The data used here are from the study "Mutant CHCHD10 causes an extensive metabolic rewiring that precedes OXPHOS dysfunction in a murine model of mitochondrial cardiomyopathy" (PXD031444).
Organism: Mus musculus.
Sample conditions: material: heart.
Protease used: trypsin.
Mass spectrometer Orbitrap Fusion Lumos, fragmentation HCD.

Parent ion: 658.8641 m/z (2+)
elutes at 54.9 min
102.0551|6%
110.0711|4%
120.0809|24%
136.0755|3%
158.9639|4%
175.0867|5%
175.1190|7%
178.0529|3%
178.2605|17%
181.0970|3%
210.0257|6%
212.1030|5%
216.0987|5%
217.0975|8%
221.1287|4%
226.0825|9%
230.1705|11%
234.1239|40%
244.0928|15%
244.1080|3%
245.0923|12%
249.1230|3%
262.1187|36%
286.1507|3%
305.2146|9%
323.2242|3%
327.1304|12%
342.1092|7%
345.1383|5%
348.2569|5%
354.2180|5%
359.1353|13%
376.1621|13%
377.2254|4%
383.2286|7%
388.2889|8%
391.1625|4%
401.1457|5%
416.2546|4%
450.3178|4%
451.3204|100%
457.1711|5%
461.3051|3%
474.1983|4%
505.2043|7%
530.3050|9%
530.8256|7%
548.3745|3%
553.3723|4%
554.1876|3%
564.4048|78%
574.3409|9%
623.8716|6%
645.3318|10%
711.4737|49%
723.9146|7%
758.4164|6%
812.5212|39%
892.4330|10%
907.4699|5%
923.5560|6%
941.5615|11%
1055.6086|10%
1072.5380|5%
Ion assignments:
mz,ion
451.32,y1
564.40,y2
711.47,y3
812.52,y4
941.56,y5
1055.61,y6
262.12,b2
376.16,b3
505.20,b4
923.56,y5-H2O
244.11,b2-H2O
245.09,b2-NH3
359.14,b3-NH3
234.12,a2
216.10,int. NE-CO
221.13,int. TF-CO
226.08,int. NE-H2O
244.09,int. NE
249.12,int. TF
327.13,int. NET-H2O
345.14,int. NET
391.16,int. FNE
102.06,imm. E
120.08,imm. F
305.21,tag ion
Peptide candidates:
* NFNETFLK[TMTpro] (confident, 99%)
Mods: a TMTpro tag on K8; Monoisotopic mass: 1315.7097 Da; Precursor mass error: +3.0 ppm; Bonds covered: 6 of 7; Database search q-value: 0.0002; From protein: N-alpha-acetyltransferase 15, NatA auxiliary subunit (Naa15, Q80UM3); Position in protein: 748-755; Order taken from the database: N1-F2